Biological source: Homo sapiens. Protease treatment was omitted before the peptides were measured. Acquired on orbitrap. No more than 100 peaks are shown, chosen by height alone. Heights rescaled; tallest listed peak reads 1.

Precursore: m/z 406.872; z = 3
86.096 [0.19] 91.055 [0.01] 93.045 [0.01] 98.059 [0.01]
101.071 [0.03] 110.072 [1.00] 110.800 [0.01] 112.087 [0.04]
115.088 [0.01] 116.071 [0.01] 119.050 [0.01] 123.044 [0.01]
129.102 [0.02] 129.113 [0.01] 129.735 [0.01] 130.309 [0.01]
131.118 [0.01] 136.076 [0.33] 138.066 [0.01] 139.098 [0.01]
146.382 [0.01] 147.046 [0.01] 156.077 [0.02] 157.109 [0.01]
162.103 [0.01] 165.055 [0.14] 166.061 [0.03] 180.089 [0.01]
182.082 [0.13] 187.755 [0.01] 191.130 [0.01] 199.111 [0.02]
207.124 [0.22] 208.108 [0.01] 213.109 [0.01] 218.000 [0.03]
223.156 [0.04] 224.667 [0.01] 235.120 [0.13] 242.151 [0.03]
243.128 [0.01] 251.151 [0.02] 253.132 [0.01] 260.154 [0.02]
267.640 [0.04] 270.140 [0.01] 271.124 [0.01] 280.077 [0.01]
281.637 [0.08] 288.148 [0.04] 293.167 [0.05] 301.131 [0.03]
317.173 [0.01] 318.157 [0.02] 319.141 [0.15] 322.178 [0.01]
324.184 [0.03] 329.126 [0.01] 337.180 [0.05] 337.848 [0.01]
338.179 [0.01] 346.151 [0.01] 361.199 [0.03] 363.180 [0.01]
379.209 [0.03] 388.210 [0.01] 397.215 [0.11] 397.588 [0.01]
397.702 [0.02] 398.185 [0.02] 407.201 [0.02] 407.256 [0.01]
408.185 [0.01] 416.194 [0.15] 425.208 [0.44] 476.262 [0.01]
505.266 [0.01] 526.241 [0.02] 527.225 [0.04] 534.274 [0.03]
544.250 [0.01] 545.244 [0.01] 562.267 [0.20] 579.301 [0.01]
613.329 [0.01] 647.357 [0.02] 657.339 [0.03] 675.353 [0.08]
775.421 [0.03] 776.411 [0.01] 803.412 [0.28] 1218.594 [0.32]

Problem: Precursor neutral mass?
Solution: 1217.594 Da [(m/z − 1.00728) × 3].

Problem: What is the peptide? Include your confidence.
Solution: RMHHIQPHY
Reliability: secure

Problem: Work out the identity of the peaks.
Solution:
110.072: imm H
425.208: b3
136.076: imm Y
1218.594: parent
803.412: b6
207.124: internal PH-28
562.267: b4
86.096: imm L/I
319.141: y2
416.194: y3
235.120: internal PH
182.082: y1
397.215: a3
675.353: b5
281.637: b4^2+
288.148: b2
527.225: y4-17
223.156: internal HI-28
112.087: imm R-17
101.071: imm Q
534.274: a4
775.421: a6
379.209: internal HIQ
301.131: y2-18
657.339: y5
242.151: internal IQ
260.154: a2
526.241: y4-18
397.702: y6^2+
251.151: internal HI
398.185: y3-18
647.357: a5
338.179: b5^2+
388.210: internal HHI
271.124: b2-17
545.244: b4-17
363.180: internal QPH
476.262: internal HIQP
544.250: y4
270.140: b2-18
129.113: a1
213.109: b3^2+

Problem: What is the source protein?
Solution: Mediator of RNA polymerase II transcription subunit 23 (MED23, Q9ULK4), residues 611 to 619.

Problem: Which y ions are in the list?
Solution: y1, y2, y3, y4, y5 and y6.

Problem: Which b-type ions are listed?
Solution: b2, b3, b4, b5 and b6.

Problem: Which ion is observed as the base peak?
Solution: The peak at m/z 110.072 is imm H: the immonium ion of histidine.